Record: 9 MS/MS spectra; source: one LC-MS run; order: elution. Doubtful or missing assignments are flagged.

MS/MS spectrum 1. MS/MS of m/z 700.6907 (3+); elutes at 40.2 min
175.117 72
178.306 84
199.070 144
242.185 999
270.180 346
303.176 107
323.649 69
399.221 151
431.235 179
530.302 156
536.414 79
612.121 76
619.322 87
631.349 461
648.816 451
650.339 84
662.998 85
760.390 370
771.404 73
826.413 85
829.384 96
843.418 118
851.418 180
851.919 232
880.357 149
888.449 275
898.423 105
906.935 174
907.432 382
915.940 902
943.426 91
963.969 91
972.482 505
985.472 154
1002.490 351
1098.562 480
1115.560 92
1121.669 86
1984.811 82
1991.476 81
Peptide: (cam)-VLEEEKEAINQETVQQR
ID confidence: favoured, 80%
Also possible: another sequence or form [outside chance, 20%]
Explained peaks: y1 +R = 175.117 | y2 +Q = 303.176 | y3 +Q = 431.235 | y4 +V = 530.302 | y5 +T = 631.349 | y6 +E = 760.390 | y7 +Q = 888.449 | y8 +N = 1002.490 | y14(2+) = 851.418 | y15(2+) +E = 915.940 | y16(2+) +L = 972.482 | b2 +(cam)-VL = 270.180 | b3 +E = 399.221 | b8 = 985.472 | b9 +I = 1098.562 | y15-18(2+) = 906.935 | y15-17(2+) = 907.432 | y16-17(2+) = 963.969 | b14-18(2+) = 826.413 | a2 = 242.185 | y14(2+) M+1 = 851.919

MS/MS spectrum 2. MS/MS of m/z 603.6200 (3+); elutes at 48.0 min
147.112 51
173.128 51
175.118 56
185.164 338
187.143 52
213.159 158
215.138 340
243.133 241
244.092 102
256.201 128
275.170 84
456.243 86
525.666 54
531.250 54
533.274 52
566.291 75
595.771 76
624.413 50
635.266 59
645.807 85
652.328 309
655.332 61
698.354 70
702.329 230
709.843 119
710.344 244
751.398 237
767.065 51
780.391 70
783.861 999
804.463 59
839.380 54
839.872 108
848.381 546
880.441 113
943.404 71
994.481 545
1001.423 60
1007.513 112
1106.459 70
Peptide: IEYNVEH(cam)SVDYVER
ID confidence: favoured, 70%
Also possible: another sequence or form [outside chance, 30%]
Explained peaks: y1 +R = 175.118 | y4 +YVE = 566.291 | y6 +VD = 780.391 | y8(2+) +H(cam)S = 531.250 | y9(2+) +E = 595.771 | y11(2+) +NV = 702.329 | y12(2+) +Y = 783.861 | y13(2+) +E = 848.381 | b2 +IE = 243.133 | y13-18(2+) = 839.380 | y13-17(2+) = 839.872 | a2 = 215.138

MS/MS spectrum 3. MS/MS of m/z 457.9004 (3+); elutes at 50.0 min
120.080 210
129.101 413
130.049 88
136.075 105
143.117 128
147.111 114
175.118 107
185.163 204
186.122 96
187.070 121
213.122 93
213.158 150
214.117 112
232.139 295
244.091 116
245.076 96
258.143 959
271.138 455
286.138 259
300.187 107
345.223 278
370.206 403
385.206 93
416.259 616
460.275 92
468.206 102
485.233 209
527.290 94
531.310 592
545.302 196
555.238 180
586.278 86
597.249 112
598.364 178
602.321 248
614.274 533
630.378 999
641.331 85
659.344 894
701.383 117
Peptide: (cam)-VNVDEVGGEALGR
ID confidence: favoured, 75%
Also possible: another sequence or form [outside chance, 25%]
Explained peaks: y1 +R = 175.118 | y2 +G = 232.139 | y3 +L = 345.223 | y4 +A = 416.259 | y5 +E = 545.302 | y6 +G = 602.321 | y7 +G = 659.344 | b2 +(cam)-VN = 271.138 | b3 +V = 370.206 | b4 +D = 485.233 | b5 +E = 614.274 | y5-18 = 527.290 | y7-18 = 641.331 | b4-17 = 468.206 | b5-17 = 597.249 | a1 = 129.101 | a5 = 586.278 | internal NV-28 = 186.122 | internal GE = 187.070 | internal NV = 214.117 | internal GGE = 244.091 | internal DE = 245.076 | internal EVG = 286.138

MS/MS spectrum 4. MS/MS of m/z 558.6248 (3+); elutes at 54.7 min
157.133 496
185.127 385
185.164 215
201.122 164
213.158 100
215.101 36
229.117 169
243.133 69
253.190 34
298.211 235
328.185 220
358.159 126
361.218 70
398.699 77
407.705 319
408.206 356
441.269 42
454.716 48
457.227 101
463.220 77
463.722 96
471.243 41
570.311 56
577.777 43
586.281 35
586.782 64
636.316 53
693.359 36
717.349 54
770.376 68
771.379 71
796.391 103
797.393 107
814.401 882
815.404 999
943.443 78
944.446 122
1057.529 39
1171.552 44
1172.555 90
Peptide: VIEDRDSQLRSQ(deam)AR
ID confidence: outside chance, 25%
Also possible: VIEDRDSQ(deam)LRSQAR [outside chance, 5%]; another sequence or form [favoured, 70%]
Explained peaks (first sequence): b2 +VI = 213.158 | b4 +ED = 457.227 | b8 = 943.443 | b8-18(2+) = 463.220 | a2 = 185.164 | internal IED = 358.159

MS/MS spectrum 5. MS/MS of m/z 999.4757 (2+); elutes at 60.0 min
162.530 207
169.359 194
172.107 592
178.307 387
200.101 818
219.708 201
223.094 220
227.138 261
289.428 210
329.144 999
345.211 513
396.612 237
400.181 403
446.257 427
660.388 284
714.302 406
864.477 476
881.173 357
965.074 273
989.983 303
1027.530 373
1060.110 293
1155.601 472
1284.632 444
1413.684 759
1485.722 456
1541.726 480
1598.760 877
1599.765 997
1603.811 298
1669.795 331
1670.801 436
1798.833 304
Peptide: (cam)-AAEAGGAEEQYGFLTTPTK
ID confidence: favoured, 70%
Also possible: another sequence or form [outside chance, 30%]
Explained peaks: y3 +PTK = 345.211 | y4 +T = 446.257 | y6 +LT = 660.388 | y8 +GF = 864.477 | y9 +Y = 1027.530 | y10 +Q = 1155.601 | y11 +E = 1284.632 | y12 +E = 1413.684 | y14 +GA = 1541.726 | y15 +G = 1598.760 | y16 +A = 1669.795 | y17 +E = 1798.833 | b2 +(cam)-AA = 200.101 | b3 +E = 329.144 | b4 +A = 400.181 | b8 = 714.302 | a2 = 172.107 | y15 M+1 = 1599.765 | y16 M+1 = 1670.801

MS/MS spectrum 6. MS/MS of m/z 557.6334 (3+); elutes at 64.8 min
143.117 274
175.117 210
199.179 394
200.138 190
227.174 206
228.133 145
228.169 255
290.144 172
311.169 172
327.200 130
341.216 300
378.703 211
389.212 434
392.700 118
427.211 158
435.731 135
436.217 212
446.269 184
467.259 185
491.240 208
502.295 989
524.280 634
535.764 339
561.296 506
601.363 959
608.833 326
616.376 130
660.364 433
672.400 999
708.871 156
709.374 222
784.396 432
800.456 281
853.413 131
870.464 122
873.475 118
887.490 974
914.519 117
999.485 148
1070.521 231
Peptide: (cam)-APGAIGPYSQAVLVDR
ID confidence: uncertain, 60%
Also possible: another sequence or form [uncertain, 40%]
Explained peaks: y1 +R = 175.117 | y2 +D = 290.144 | y3 +V = 389.212 | y4 +L = 502.295 | y5 +V = 601.363 | y6 +A = 672.400 | y7 +Q = 800.456 | y8 +S = 887.490 | b5 = 467.259 | b6 +G = 524.280 | b8 +PY = 784.396 | b10 +SQ = 999.485 | b11 +A = 1070.521 | y8-17 = 870.464 | y8-17(2+) = 435.731 | b9-18 = 853.413

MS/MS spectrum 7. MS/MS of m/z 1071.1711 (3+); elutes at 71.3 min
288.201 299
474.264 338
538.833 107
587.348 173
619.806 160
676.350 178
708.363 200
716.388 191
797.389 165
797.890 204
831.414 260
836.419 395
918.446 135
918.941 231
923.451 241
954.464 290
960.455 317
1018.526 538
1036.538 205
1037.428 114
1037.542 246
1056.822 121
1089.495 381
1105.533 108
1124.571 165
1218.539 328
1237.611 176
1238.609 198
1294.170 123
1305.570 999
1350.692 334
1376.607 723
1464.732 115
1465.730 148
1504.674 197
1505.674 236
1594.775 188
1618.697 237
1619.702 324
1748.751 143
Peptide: (cam)-IAESHLQSISNLNENQASEEEDELGELR
ID confidence: uncertain, 45%
Also possible: IAESH(cam)LQSISNLNENQASEEEDELGELR [outside chance, 15%]; another sequence or form [uncertain, 40%]
The fragments leave the site open.
Explained peaks (first sequence): y2 +LR = 288.201 | y4 +GE = 474.264 | y5 +L = 587.348 | y6 +E = 716.388 | y7 +D = 831.414 | y8 +E = 960.455 | y9 +E = 1089.495 | y10 +E = 1218.539 | y11 +S = 1305.570 | y12 +A = 1376.607 | y13 +Q = 1504.674 | y14 +N = 1618.697 | b6 = 708.363 | b7 +Q = 836.419 | b8 +S = 923.451 | b9 +I = 1036.538 | b11 +SN = 1237.611 | b12 +L = 1350.692 | b13 +N = 1464.732 | b14(2+) +E = 797.389 | b16(2+) +NQ = 918.446 | b9-18 = 1018.526 | b14(2+) M+1 = 797.890 | b16(2+) M+1 = 918.941 | b9 M+1 = 1037.542 | b11 M+1 = 1238.609 | b13 M+1 = 1465.730 | y13 M+1 = 1505.674 | y14 M+1 = 1619.702

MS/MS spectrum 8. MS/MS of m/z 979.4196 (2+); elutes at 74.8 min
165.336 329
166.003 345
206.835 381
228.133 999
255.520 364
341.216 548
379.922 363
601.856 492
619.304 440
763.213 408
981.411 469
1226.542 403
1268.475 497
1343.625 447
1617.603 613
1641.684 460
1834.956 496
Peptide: (cam)-LGIYDADGDGDFDVDDAK
ID confidence: uncertain, 40%
Also possible: another sequence or form [uncertain, 60%]
Explained peaks: y9 = 981.411 | y12 +DGD = 1268.475 | y15 +YDA = 1617.603 | b2 +(cam)-LG = 228.133 | b3 +I = 341.216 | b5 +YD = 619.304

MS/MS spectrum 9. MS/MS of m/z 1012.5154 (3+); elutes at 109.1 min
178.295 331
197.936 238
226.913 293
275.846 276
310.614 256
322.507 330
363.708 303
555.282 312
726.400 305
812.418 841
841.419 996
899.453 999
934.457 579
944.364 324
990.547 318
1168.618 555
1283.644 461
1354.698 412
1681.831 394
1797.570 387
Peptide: VELSEQQLQLWPSDVDK(fo)LSPTDNLPR
ID confidence: uncertain, 40%
Also possible: another sequence or form [uncertain, 60%]
Explained peaks: y7 = 812.418 | y8 +S = 899.453 | y11 +DK(fo)L = 1283.644 | y15 = 1681.831 | y15(2+) = 841.419 | y16(2+) +W = 934.457 | b10 = 1168.618 | b11 +W = 1354.698

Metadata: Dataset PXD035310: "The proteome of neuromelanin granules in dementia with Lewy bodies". Taxonomy: Homo sapiens. Enzymatic digestion was performed using trypsin. MS2 spectra: HCD, acquired on Orbitrap Fusion Lumos.